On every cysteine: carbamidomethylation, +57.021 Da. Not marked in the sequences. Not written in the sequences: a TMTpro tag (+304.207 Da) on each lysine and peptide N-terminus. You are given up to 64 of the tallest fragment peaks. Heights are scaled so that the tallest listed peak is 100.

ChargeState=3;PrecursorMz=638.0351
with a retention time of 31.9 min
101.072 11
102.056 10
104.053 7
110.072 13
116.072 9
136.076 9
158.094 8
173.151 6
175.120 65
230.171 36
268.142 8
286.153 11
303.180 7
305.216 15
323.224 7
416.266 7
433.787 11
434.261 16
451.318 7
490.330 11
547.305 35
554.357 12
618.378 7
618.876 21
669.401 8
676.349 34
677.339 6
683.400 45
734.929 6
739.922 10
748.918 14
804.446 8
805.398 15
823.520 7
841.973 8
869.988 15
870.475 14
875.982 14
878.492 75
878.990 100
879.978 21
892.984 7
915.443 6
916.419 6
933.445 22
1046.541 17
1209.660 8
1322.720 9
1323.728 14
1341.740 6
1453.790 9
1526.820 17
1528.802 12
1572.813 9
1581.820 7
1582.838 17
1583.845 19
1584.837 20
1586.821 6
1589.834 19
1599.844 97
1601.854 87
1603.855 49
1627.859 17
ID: EKLQEEMLQR
Probability: 0.99
Formula: C70[13C]14H144N18[15N]4O25S; Error: +4.7 ppm; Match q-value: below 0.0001; Taxon: Mus musculus; Precursor neutral mass: 1911.083 Da; Residues the ladder does not order: none
Peaks accounted for: Imm-Q (101.072) | Imm-E (102.056) | Imm-M (104.053) | y1-NH3 (158.094) | y1 (175.120) | y2-NH3 (286.153) | y2 (303.180) | cleaved tag (305.216) | y3 (416.266) | b2^2+ (433.787) | b1 (434.261) | b3^2+ (490.330) | y4 (547.305) | b4^2+ (554.357) | b5^2+ (618.876) | y5 (676.349) | b6^2+ (683.400) | y9^2+ (739.922) | b7^2+ (748.918) | y6 (805.398) | y7-H2O (915.443) | y7-NH3 (916.419) | y7 (933.445) | y8 (1046.541)

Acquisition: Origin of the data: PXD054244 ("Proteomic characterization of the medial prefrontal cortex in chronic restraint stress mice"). The origin of the sample is Mus musculus. Conditions of this sample: material: medial prefrontal cortex. Protease: trypsin. The instrument in this experiment was Orbitrap Fusion Lumos.